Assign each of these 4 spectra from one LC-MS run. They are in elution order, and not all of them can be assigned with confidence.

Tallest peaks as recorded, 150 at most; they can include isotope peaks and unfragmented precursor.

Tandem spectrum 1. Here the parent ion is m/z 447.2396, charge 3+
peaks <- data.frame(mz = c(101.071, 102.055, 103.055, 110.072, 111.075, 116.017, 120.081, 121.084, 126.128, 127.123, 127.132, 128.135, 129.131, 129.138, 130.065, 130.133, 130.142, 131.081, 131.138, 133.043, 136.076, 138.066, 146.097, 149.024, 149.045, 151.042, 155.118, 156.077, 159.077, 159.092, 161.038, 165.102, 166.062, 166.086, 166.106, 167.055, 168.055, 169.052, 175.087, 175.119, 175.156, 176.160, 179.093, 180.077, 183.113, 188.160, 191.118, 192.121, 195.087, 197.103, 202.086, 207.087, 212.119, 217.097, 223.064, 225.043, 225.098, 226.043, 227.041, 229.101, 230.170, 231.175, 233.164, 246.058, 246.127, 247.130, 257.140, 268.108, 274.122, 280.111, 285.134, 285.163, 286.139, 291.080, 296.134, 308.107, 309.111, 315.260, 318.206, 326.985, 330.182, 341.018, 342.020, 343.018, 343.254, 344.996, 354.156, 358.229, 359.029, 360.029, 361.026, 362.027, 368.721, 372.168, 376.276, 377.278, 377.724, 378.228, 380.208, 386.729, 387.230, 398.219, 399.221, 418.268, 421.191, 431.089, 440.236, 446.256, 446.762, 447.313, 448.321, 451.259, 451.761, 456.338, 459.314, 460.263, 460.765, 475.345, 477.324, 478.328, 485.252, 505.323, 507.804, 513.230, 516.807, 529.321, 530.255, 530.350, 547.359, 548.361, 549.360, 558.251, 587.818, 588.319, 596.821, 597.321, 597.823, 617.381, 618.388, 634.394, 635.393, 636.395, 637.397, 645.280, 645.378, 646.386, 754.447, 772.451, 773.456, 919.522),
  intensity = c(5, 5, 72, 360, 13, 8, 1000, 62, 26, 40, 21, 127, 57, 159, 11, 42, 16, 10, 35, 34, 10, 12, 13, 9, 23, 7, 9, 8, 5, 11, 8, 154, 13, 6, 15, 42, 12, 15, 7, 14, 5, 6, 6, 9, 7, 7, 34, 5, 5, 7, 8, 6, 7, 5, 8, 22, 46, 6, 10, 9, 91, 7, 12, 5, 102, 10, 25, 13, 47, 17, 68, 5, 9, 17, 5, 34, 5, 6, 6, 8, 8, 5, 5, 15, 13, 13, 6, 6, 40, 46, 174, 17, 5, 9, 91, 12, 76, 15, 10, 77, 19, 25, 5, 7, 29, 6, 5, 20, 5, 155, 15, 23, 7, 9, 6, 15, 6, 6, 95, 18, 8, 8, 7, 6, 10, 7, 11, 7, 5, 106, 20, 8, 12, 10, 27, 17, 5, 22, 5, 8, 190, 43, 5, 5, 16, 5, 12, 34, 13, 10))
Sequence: FC[Carbamidomethyl]LFHSATK[TMT6plex]
Confidence in the match: 99%
Precursor error: +0.9 ppm; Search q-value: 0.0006; Measured neutral mass: 1338.697 Da
Annotated peaks: immonium F 120.081 | immonium H 110.072 | y4 635.393 | reporter ion 129.138 | reporter ion 128.135 | y3 548.361 | C[Carbamidomethyl]L-CO internal 246.127 | y2 477.324 | tag ion 230.170 | y1 376.276 | y5 2+ 386.729 | y5-H2O 2+ 377.724 | FH internal 285.134 | immonium F isotope 121.084 | reporter ion 129.131 | C[Carbamidomethyl]L internal 274.122 | HS internal 225.098 | y4 isotope 636.395 | reporter ion 130.133 | reporter ion 127.123 | reporter ion 131.138 | immonium C(cam) 133.043 | b2 308.107 | y5 772.451 | b3 421.191 | y8 2+ 596.821 | reporter ion 126.128 | y8 3+ 398.219 | FH-CO internal 257.140 | y6-H2O 2+ 451.259 | y4-H2O 617.381 | reporter ion 127.132 | y3 isotope 549.360 | y5 2+ isotope 387.230 | y2 isotope 478.328 | a2 280.111 | y8 2+ isotope 597.321 | reporter ion 130.142 | y6 2+ 460.263 | y5-H2O 2+ isotope 378.228 | immonium H isotope 111.075 | y5 isotope 773.456 | y1 isotope 377.278 | y8-H2O 2+ 587.818 | y5-H2O 754.447 | SA-CO internal 131.081 | y8-H2O 2+ isotope 588.319 | y6 919.522 | y7 2+ 516.807 | C[Carbamidomethyl]L-CO internal isotope 247.130 | FH internal isotope 286.139 | FHS internal 372.168 | C[Carbamidomethyl]LFH internal 558.251 | LFHS internal 485.252 | HS-CO internal 197.103 | tag ion isotope 231.175 | y3-H2O 530.350 | y7-H2O 2+ 507.804 | y6-H2O 2+ isotope 451.761 | FHS-H2O internal 354.156 | y6 2+ isotope 460.765 | HS-H2O internal 207.087 | y2-H2O 459.314 | SA internal 159.077 | y4-H2O isotope 618.388 | b2 isotope 309.111 | y8 2+ 2nd isotope 597.823 | HSA internal 296.134 | y4 2nd isotope 637.397

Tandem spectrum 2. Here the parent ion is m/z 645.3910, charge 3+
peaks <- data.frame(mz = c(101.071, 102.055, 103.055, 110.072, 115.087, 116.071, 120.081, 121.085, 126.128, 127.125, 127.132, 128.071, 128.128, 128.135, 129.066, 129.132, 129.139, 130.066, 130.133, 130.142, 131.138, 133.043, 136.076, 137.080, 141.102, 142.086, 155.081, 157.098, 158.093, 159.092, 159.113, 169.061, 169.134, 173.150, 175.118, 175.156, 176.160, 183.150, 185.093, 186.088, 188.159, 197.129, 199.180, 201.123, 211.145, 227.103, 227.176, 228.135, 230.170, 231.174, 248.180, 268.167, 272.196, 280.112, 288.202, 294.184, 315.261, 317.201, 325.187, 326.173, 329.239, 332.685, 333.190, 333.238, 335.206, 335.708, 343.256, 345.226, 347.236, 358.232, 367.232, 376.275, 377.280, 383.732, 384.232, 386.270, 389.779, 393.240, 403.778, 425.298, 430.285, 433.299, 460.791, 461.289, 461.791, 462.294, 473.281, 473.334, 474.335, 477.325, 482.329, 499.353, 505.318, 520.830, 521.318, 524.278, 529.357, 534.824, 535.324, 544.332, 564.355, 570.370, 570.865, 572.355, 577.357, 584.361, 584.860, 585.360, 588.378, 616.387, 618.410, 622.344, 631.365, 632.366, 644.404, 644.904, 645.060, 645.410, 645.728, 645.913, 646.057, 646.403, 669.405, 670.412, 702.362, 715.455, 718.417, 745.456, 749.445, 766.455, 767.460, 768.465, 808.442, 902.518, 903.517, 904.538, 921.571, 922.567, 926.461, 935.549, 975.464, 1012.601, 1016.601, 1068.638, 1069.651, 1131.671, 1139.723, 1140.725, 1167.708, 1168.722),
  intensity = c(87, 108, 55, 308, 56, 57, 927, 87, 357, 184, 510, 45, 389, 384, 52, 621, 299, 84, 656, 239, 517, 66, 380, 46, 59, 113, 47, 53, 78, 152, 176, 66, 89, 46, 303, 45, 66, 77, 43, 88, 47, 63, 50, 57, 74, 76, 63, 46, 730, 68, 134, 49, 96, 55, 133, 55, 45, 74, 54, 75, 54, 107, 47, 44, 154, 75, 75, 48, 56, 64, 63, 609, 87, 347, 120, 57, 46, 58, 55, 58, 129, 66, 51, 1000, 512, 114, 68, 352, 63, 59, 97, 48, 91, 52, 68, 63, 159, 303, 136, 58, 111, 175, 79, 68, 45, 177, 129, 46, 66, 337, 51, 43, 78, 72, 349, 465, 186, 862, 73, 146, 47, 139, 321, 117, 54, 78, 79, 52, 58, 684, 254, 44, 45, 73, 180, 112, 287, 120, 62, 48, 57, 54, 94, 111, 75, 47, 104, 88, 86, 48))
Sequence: [TMT6plex]-RLPPLDFVPPVGAVAR isolated at M+1
Confidence in the match: 99%
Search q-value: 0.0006; Measured neutral mass: 1933.151 Da (M+1 peak)
Annotated peaks: b6 2+ 461.289 | immonium F 120.081 | tag ion 230.170 | y8 766.455 | reporter ion 130.133 | reporter ion 129.132 | reporter ion 131.138 | b6 2+ isotope 461.791 | reporter ion 127.132 | reporter ion 128.128 | reporter ion 128.135 | reporter ion 126.128 | y8 2+ 383.732 | y7 669.405 | y1 175.118 | b7 2+ 534.824 | reporter ion 129.139 | b6 921.571 | y8 isotope 767.460 | reporter ion 130.142 | p 3+ 645.060 | reporter ion 127.125 | b8 2+ 584.361 | y7 2+ 335.206 | b7 2+ isotope 535.324 | b8 2+ isotope 584.860 | y8 2+ isotope 384.232 | b6 isotope 922.567 | y7 isotope 670.412 | b6 2+ 2nd isotope 462.294 | b6-NH3 904.538 | b7 1068.638 | b2-NH3 482.329 | VP-CO internal 169.134 | GA-CO internal 101.071 | immonium F isotope 121.085 | b8 1167.708 | y1-NH3 158.093 | LP-CO internal 183.150 | y7 2+ isotope 335.708 | PLD internal 326.173 | LP internal 211.145 | y5 473.281 | tag ion isotope 231.174 | y6 572.355 | VP internal 197.129 | b1 386.270 | b4 2+ 347.236 | b5 2+ 403.778 | VPP internal 294.184 | y10 1012.601 | PVGA internal 325.187 | VG internal 157.098 | GA internal 129.066 | b2 499.353 | y3 345.226 | VGA internal 228.135 | b8 2+ 2nd isotope 585.360 | y8 2nd isotope 768.465

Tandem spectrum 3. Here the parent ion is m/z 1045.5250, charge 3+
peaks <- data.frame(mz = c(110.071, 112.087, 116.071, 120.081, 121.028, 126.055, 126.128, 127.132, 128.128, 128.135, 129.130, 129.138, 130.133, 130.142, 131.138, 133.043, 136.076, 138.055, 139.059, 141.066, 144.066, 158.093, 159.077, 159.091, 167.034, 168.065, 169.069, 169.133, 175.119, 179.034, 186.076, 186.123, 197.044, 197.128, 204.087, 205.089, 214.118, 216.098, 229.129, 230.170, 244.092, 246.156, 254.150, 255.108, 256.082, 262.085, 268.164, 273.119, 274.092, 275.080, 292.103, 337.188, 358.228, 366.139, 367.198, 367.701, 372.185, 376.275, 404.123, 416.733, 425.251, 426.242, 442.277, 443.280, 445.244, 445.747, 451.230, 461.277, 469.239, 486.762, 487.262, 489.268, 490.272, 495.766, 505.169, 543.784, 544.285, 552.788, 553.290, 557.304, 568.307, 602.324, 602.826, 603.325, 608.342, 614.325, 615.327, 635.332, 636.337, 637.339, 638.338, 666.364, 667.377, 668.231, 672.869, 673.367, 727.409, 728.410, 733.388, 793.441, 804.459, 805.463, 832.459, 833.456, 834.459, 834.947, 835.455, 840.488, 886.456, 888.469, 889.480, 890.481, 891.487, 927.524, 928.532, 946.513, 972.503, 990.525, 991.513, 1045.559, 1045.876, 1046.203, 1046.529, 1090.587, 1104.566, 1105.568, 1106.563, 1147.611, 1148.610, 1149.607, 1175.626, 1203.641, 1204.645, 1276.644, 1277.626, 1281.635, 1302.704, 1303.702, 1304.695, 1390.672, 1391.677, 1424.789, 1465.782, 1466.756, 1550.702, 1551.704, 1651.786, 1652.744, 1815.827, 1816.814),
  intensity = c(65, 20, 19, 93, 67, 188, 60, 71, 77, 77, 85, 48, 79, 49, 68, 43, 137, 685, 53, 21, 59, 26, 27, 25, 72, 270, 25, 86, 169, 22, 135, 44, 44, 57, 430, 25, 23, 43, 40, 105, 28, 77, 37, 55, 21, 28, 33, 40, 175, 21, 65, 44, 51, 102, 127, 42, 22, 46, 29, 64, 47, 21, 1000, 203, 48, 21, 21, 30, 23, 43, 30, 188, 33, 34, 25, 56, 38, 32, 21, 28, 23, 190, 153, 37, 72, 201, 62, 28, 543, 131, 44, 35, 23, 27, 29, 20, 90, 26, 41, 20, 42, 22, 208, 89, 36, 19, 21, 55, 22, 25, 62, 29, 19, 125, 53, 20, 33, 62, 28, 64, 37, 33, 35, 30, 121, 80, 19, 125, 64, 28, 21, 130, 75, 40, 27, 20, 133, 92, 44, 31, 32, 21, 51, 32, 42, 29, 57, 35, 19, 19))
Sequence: [TMT6plex]-GAMFPVGTNVVYTC[Carbamidomethyl]NEGYSLIGDP[Oxidation]VAR isolated at M+2
Confidence in the match: 55%
Alternatives: [TMT6plex]-GAMFP[Oxidation]VGTNVVYTC[Carbamidomethyl]NEGYSLIGDPVAR isolated at M+2 (35%)
Measured neutral mass: 3133.553 Da (M+2 peak)
Annotated peaks for the first candidate: b4 636.337 | b6 832.459 | b3 489.268 | y1 175.119 | immonium Y 136.076 | b11 1302.704 | b4 isotope 637.339 | b10 1203.641 | b9 1104.566 | tag ion 230.170 | immonium F 120.081 | b11 isotope 1303.702 | b6 isotope 833.456 | reporter ion 129.130 | b9 isotope 1105.568 | reporter ion 130.133 | reporter ion 128.135 | reporter ion 128.128 | y2 246.156 | b10 isotope 1204.645 | a4 608.342 | reporter ion 127.132 | reporter ion 131.138 | b7 889.480 | b8 990.525 | reporter ion 126.128 | GTN-H2O internal 255.108 | b2 358.228 | b12 1465.782 | reporter ion 130.142 | reporter ion 129.138 | b4 2nd isotope 638.338 | b11 2nd isotope 1304.695 | immonium C(cam) 133.043 | a6 804.459 | b5 733.388 | GTN internal 273.119 | y2-NH3 229.129 | PVG internal 254.150 | b6 2nd isotope 834.459 | b3 isotope 490.272 | a3 461.277 | b7 isotope 890.481 | C[Carbamidomethyl]NE internal 404.123 | y1-NH3 158.093 | TC[Carbamidomethyl]NE internal 505.169 | PVGTN internal 469.239 | PVGTNV internal 568.307 | VGTN internal 372.185 | a6 isotope 805.463 | b6 3rd isotope 835.455 | immonium R-NH3 112.087 | b7 2nd isotope 891.487 | b9 2nd isotope 1106.563

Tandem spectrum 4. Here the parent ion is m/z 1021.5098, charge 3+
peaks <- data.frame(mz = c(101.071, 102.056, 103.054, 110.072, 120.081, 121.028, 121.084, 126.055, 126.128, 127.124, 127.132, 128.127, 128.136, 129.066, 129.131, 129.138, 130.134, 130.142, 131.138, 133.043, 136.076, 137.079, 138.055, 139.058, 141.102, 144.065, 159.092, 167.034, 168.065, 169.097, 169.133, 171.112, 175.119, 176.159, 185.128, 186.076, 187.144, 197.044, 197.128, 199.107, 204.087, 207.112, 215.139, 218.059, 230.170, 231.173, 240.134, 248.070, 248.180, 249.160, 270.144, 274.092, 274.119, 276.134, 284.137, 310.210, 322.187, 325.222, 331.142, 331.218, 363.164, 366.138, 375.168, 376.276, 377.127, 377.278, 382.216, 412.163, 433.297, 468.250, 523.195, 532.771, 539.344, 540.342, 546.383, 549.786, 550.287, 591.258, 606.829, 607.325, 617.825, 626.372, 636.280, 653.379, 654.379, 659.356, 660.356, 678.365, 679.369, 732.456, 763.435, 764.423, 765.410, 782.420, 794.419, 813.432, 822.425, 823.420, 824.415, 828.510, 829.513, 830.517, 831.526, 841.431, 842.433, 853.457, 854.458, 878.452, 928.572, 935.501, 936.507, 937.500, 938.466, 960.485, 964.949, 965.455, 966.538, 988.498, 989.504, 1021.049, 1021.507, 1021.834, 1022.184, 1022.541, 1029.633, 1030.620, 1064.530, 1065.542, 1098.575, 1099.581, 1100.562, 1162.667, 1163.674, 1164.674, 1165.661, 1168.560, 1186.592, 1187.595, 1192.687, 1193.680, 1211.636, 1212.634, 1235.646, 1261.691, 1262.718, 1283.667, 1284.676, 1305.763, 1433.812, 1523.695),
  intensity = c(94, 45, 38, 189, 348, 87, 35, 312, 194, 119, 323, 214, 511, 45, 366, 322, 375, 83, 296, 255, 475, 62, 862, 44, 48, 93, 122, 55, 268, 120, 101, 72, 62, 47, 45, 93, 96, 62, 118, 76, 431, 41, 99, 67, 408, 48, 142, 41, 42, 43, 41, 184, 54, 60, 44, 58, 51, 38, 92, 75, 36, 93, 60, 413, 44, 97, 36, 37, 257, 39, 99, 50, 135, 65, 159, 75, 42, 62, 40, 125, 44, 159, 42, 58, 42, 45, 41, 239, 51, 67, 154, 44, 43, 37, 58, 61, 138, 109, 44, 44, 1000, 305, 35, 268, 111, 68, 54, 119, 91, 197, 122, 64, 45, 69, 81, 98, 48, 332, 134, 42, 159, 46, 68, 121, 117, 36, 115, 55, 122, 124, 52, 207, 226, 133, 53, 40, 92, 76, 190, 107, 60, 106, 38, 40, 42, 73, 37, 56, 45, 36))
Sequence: [TMT6plex]-TFEAYFPTPAALC[Carbamidomethyl]EGIWDHSYK[TMT6plex] isolated at M+1
Confidence in the match: 99%
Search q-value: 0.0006; Measured neutral mass: 3061.508 Da (M+1 peak)
Annotated peaks: reporter ion 128.136 | immonium Y 136.076 | y1 376.276 | tag ion 230.170 | reporter ion 130.134 | reporter ion 129.131 | immonium F 120.081 | b6 988.498 | reporter ion 127.132 | reporter ion 129.138 | reporter ion 131.138 | b5 841.431 | immonium C(cam) 133.043 | b4 678.365 | reporter ion 128.127 | reporter ion 126.128 | immonium H 110.072 | y3 626.372 | y4 763.435 | PAA internal 240.134 | y2 539.344 | b6 isotope 989.504 | b3 607.325 | immonium W 159.092 | y5 878.452 | reporter ion 127.124 | y6 1064.530 | b5 isotope 842.433 | y1 isotope 377.278 | b8 1186.592 | reporter ion 130.142 | b8 isotope 1187.595 | b1 331.218 | y2 isotope 540.342 | immonium Y isotope 137.079 | a5 813.432 | y6 isotope 1065.542 | b4 isotope 679.369 | y6 2+ 532.771 | tag ion isotope 231.173 | y14 2+ 938.466 | immonium E 102.056 | y8 2+ 617.825 | TPA internal 270.144 | y4 2+ 382.216 | immonium F isotope 121.084

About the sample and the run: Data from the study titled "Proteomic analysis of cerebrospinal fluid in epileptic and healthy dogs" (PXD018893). Sample source (organism): Canis lupus familiaris. Cerebrospinal fluid proteomes of healthy dogs, dogs with idiopathic epilepsy with or without antiepileptic medication, and dogs with seizures due to structural brain abnormalities were compared. Individual samples were TMT-labelled and multiplexed with a pooled internal standard. Sample details: material: cerebrospinal fluid. Protease: trypsin. Instrument = Q Exactive Plus.